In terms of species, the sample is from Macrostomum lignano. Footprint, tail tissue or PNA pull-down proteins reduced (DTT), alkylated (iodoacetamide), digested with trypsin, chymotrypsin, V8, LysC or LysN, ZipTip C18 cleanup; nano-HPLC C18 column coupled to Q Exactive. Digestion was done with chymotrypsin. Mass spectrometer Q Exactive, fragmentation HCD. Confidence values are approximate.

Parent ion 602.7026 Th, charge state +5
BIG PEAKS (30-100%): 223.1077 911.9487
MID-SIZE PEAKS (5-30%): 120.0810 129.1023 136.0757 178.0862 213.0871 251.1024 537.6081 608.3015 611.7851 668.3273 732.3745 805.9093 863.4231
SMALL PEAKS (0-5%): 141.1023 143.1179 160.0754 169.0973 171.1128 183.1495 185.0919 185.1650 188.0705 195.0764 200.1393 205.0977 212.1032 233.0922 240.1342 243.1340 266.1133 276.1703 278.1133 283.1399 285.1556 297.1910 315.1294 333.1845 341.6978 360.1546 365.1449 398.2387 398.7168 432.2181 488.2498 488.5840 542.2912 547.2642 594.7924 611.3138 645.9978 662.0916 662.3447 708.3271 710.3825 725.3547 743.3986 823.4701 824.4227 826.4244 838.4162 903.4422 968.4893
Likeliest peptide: SYNPAKENAVLPDFKLETEC(cam)PRRQF
Confidence: probable, 90%
Competing matches: none
Modifications: carbamidomethylation on C20; Chemical formula: C133H205N37O41S; Error: -1.6 ppm; Intensity explained: 78%; Bond coverage: 11 of 24; Measured neutral mass: 3008.477 Da; Stretches of unproven order: S1-Y2, P4-A5, K6-V10, P12-D13, T18-E19, C20-F25
Peak labels: 120.0810 = imm(F); 136.0757 = imm(Y); 141.1023 = internal PA-CO; 143.1179 = internal AV-CO; 169.0973 = internal PA; 171.1128 = internal AV; 185.0919 = internal PD-CO; 200.1393 = internal AK; 212.1032 = internal NP; 213.0871 = internal PD; 223.1077 = a2; 233.0922 = b2-H2O; 243.1340 = internal LE; 251.1024 = b2; 276.1703 = internal FK; 278.1133 = internal YN; 283.1399 = internal NPA; 285.1556 = internal NAV; 297.1910 = internal PAK; 315.1294 = internal ENA; 360.1546 = internal PDF; 365.1449 = b3; 398.2387 = internal NAVL; 432.2181 = y6++; 488.2498 = internal PDFK; 488.5840 = y11+++; 537.6081 = y12+++; 547.2642 = y8++; 608.3015 = y14+++; 611.3138 = internal PAKENA; 611.7851 = y9++; 645.9978 = y15+++; 668.3273 = y10++; 732.3745 = y11++; 805.9093 = y12++; 826.4244 = y20+++; 863.4231 = y6; 903.4422 = y14-NH3++; 911.9487 = y14++; 968.4893 = y15++